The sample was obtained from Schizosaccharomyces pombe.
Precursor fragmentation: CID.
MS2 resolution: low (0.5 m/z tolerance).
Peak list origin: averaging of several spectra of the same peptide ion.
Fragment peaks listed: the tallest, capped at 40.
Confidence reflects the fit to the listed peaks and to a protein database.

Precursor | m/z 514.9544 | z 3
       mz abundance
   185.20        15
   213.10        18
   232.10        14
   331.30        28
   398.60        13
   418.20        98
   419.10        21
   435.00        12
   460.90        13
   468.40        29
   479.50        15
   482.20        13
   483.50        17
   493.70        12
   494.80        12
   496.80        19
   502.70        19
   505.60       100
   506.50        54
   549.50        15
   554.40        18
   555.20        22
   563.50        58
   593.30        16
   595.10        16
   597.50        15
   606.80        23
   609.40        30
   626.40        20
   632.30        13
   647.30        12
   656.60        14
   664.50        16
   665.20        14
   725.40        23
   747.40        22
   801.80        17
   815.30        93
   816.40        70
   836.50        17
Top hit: KAELIAVADDVSVGR [near certain, 99%]
Modifications: none | Monoisotopic mass: 1541.8413 Da | Backbone bonds with an ion: 8 of 14 | Organism: Schizosaccharomyces pombe | Residues the ladder does not order: K1-I5, D10-V11, G14-R15
Assigned peaks: y2 232.10; y3 331.30; b8^2 398.60; y4 418.20; y4 M+1 419.10; y10^2 494.80; b11-H2O^2 554.40; b11^2 563.50; b12^2 606.80; b6-NH3 609.40; b6 626.40; y6 632.30; b13-H2O^2 647.30; b13^2 656.60; b7 725.40; y7 747.40